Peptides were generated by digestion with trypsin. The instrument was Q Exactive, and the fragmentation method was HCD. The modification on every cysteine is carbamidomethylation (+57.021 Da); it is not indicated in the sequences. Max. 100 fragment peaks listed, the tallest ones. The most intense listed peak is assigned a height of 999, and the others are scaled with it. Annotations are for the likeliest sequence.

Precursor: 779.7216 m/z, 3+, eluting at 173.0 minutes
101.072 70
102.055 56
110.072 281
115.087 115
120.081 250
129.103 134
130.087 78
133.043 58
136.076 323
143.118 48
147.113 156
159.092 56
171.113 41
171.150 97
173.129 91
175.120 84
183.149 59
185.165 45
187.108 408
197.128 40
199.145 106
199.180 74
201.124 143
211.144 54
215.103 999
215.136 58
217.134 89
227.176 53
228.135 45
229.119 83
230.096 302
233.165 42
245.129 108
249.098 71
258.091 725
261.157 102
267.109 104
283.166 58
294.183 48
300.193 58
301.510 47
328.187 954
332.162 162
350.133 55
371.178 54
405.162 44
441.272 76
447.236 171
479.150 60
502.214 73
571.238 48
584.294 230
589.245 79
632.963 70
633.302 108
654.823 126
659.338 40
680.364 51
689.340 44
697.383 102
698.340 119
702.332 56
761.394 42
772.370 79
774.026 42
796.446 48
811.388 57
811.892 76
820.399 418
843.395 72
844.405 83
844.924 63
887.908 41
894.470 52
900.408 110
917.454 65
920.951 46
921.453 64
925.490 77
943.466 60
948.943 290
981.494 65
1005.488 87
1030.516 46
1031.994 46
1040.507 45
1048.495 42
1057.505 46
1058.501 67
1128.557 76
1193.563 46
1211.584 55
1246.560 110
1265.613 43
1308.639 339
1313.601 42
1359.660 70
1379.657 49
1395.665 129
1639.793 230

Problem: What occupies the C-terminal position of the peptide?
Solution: K (lysine).

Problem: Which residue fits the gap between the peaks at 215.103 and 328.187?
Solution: Delta = 113.084; match: leucine or isoleucine (L/I) (residue mass 113.084).

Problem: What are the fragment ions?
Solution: y1 +K 147.113 | y2 +N 261.157 | y3 +W 447.236 | y4 +H 584.294 | y5 +I 697.383 | y6 +V 796.446 | y7 +E 925.490 | y8 +D 1040.507 | y10 +GN 1211.584 | y11 +P 1308.639 | y11^2 654.823 | y12 +S 1395.665 | y12^2 698.340 | y14 +PF 1639.793 | y14^2 820.399 | y15^2 +C 900.408 | y16^2 +P 948.943 | y17^2 +L 1005.488 | b2 +DV 215.103 | b3 +I 328.187 | b4 +L 441.272 | y1-H2O 129.103 | y1-NH3 130.087 | y10-H2O 1193.563 | y12-H2O^2 689.340 | y14-H2O^2 811.388 | y14-NH3^2 811.892 | a2 187.108 | a3 300.193 | int(LP-CO) 183.149 | int(IL-CO) 199.180 | int(EV-CO) 201.124 | int(LP) 211.144 | int(PF-CO) 217.134 | int(IL) 227.176 | int(EV) 229.119 | int(PC-CO) 230.096 | int(PF) 245.129 | int(PC) 258.091 | int(PFS) 332.162 | int(LPC) 371.178 | int(CPF) 405.162 | int(PCPF) 502.214 | int(PCPFS) 589.245 | imm E 102.055 | imm H 110.072 | imm F 120.081 | imm C(cam) 133.043 | imm W 159.092

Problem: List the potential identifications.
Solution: DVILPCPFSPGNDEVIHWNK
ID confidence: highly likely

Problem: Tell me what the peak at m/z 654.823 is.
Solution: The peak at m/z 654.823 is assigned to y11^2, which represents the last 11 residues (PGNDEVIHWNK), charge 2+.

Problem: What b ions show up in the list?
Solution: b2, b3 and b4.